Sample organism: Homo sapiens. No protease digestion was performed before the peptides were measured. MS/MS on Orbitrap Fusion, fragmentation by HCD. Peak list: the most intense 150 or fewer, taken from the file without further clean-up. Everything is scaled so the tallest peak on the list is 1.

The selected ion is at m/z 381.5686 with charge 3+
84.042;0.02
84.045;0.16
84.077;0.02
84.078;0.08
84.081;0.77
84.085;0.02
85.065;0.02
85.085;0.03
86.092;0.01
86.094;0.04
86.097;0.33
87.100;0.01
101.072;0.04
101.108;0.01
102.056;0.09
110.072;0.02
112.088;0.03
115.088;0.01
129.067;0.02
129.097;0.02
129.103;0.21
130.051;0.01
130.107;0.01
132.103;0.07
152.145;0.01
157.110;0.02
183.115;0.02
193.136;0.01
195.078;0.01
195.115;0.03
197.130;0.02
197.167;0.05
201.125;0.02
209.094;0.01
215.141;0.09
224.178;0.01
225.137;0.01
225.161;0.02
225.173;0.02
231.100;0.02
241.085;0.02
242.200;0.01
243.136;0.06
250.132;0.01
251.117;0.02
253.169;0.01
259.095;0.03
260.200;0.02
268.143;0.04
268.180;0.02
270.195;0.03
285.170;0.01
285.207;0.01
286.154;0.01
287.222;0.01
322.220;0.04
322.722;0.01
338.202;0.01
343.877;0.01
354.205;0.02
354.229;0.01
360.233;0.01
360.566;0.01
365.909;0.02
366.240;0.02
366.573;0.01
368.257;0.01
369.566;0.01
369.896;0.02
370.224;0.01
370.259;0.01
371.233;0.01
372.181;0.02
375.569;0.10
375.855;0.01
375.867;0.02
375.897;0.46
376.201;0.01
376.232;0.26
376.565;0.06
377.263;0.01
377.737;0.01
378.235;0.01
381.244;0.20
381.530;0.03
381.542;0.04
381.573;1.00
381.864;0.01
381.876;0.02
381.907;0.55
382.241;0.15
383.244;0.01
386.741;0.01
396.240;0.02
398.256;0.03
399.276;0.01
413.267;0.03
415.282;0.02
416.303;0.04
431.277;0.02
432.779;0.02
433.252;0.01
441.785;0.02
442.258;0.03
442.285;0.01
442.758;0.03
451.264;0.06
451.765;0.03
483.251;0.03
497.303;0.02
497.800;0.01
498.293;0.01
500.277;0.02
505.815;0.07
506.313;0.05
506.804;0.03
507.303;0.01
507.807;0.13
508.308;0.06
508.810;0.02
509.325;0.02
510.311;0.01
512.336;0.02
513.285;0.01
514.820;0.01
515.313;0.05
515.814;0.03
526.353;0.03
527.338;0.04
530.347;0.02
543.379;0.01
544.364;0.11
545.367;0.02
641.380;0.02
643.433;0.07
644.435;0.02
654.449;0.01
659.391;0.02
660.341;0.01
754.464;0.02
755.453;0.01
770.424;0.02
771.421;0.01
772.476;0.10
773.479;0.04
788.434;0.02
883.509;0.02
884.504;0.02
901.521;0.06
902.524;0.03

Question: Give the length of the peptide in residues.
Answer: Number of residues: 9.

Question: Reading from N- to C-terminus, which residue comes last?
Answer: Leucine or isoleucine, symbol L/I.

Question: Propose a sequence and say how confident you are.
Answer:
1) KLEEVQRKL | 99%

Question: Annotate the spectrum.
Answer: immonium E-H2O (84.045); immonium K-NH3 (84.081); immonium K-NH3 iso1 (85.085); immonium L/I (86.097); immonium L/I iso1 (87.100); immonium Q (101.072); a1 (101.108); immonium E (102.056); immonium R-NH3 (112.088); y1 (132.103); internal LE-CO (215.141); b2-H2O (224.178); b2-NH3 (225.161); internal EE-CO (231.100); internal EE-H2O (241.085); internal LE (243.136); internal EE (259.095); y2 (260.200); internal QR (285.170); internal RK (285.207); y5++ (322.220); y5++ iso1 (322.722); b3-NH3 (354.205); b3 (371.233); internal LEE (372.181); prec-H2O+++ (375.569); prec-NH3+++ (375.897); prec-NH3+++ iso1 (376.232); prec-NH3+++ iso2 (376.565); y6-H2O++ (377.737); prec+++ (381.573); prec+++ iso1 (381.907); prec+++ iso2 (382.241); y6++ (386.741); y3-NH3 (399.276); internal QRK (413.267); y3 (416.303); b7-H2O++ (433.252); b7++ (442.258); b7++ iso1 (442.758); y7++ (451.264); y7++ iso1 (451.765); b4-NH3 (483.251); b8-H2O++ (497.303); b8-H2O++ iso1 (497.800); b4 (500.277); y8++ (507.807); y8++ iso1 (508.308); y8++ iso2 (508.810); internal VQRK (512.336); internal EVQR (513.285); y4-H2O (526.353); y4-NH3 (527.338); y4 (544.364); y4 iso1 (545.367); y5 (643.433); y5 iso1 (644.435); y6-H2O (754.464); y6-NH3 (755.453); y6 (772.476); y6 iso1 (773.479); b7 (883.509); y7 (901.521); y7 iso1 (902.524)

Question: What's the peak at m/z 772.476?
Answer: The peak at m/z 772.476 is the ion y6, which here means the last 6 residues (EVQRKL), charge 1+.

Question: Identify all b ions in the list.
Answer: b3, b4 and b7.

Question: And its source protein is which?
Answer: Interferon-induced protein 44 (IFI44, Q8TCB0), residues 371 to 379.

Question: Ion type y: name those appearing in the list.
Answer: y1, y2, y3, y4, y5, y6, y7 and y8.